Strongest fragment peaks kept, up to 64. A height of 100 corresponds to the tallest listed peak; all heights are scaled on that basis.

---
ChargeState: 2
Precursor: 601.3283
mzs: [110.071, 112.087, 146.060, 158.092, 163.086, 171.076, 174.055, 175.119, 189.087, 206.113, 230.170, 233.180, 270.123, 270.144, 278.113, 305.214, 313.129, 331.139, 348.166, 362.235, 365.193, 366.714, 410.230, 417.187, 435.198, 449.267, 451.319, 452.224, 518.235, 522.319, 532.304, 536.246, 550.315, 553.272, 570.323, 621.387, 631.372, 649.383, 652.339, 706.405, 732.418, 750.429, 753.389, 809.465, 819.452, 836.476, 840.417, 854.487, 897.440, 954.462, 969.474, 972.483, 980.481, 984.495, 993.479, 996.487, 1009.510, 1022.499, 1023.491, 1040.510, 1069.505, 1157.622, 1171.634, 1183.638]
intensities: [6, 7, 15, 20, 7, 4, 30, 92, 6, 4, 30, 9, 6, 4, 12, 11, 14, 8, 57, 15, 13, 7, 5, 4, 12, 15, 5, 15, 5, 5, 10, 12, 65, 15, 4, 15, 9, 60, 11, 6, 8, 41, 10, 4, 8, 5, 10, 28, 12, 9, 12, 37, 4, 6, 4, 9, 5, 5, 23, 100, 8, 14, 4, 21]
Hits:
1. (tmtpro)-GSTVTSW(kyn)R	probable
Error: -0.2 ppm
Share of listed intensity explained: 54%
Taxon: Mus musculus
Measured neutral mass: 1200.642 Da
Order taken from the database: none
Peak labels: 112.09 is immonium R-17; 158.09 is y1-17; 171.08 is ST-18 internal; 175.12 is y1; 189.09 is ST internal; 278.11 is SW(kyn) internal; 305.21 is tag ion; 348.17 is y2-17; 362.24 is b1; 365.19 is y2; 435.20 is y3-17; 449.27 is b2; 452.22 is y3; 522.32 is a3; 532.30 is b3-18; 536.25 is y4-17; 550.32 is b3; 553.27 is y4; 621.39 is a4; 631.37 is b4-18; 649.38 is b4; 652.34 is y5; 732.42 is b5-18; 750.43 is b5; 753.39 is y6; 819.45 is b6-18; 840.42 is y7

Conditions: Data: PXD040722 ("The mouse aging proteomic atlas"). The specimen is from Mus musculus. The sample: strain: C57BL/6J; genotype: wild type; mixed in run: ages 6, 15, 24 and 30 months. The digesting enzyme was trypsin. Mass spectrometer: Orbitrap Fusion Lumos.